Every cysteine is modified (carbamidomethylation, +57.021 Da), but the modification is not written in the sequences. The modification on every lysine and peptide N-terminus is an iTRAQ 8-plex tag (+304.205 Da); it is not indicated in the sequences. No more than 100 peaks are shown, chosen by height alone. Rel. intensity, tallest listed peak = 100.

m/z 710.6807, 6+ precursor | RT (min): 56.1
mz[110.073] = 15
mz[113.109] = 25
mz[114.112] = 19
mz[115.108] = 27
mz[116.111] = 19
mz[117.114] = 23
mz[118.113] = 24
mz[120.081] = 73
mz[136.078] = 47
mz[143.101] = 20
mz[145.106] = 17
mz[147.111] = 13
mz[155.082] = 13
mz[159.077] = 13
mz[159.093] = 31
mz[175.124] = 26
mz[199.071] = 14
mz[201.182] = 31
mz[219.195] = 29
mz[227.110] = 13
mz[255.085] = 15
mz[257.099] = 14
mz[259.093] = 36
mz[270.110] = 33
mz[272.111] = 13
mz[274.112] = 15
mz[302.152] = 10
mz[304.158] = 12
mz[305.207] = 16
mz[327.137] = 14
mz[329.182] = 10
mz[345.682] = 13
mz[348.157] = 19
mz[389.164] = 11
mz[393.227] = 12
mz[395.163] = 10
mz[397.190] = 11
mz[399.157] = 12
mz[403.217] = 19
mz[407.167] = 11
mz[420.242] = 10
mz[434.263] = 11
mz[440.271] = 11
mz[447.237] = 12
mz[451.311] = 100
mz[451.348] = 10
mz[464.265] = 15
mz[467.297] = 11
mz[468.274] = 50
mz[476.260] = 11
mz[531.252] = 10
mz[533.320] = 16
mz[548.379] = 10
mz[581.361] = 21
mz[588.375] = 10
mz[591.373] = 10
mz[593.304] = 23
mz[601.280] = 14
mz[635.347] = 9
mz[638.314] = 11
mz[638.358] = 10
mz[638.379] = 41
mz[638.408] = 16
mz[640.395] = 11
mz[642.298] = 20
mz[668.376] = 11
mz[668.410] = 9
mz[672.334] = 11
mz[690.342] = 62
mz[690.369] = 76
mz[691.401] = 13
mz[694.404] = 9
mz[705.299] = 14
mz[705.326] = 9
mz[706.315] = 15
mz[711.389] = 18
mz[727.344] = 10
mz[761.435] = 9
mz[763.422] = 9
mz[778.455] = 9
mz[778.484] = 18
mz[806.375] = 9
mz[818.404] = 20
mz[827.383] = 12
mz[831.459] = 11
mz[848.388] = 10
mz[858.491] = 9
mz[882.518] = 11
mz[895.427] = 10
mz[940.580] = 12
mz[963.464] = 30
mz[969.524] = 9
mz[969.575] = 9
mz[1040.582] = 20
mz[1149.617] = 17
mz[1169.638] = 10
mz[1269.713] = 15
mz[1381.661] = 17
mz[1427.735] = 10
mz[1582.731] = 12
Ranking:
1) YLGPFSAQTPSYLTGEFPGDYGWDTAGLSADPEAFAR (90%)
Mods: only the fixed ones
Chemical formula: C189[13C]7H276N45[15N]O61
Mass error: +6.8 ppm
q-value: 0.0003
Precursor neutral mass: 4258.041 Da
Ions assigned:
393.227  y3
464.265  y4
593.304  y5
690.369  y6
345.682  y6++
963.464  y9
468.274  b1
581.361  b2
638.379  b3
882.518  b5
969.524  b6
1040.582  b7
447.237  y4-NH3
672.334  y6-H2O
270.110  internal PGD
302.152  internal GPF
329.182  internal AGLS
348.157  internal PSY
136.078  Imm-Y
159.093  Imm-W
113.109  tag reporter
114.112  tag reporter
115.108  tag reporter
116.111  tag reporter
117.114  tag reporter
118.113  tag reporter

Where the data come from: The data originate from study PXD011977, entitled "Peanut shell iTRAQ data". Species: Arachis hypogaea. Recorded for this sample: run type: fraction series; material: shell; extract: high-pH reversed-phase peptide fraction; itraq channels: mixed treatment conditions. Enzyme used for proteolysis: trypsin. Run on TripleTOF 5600.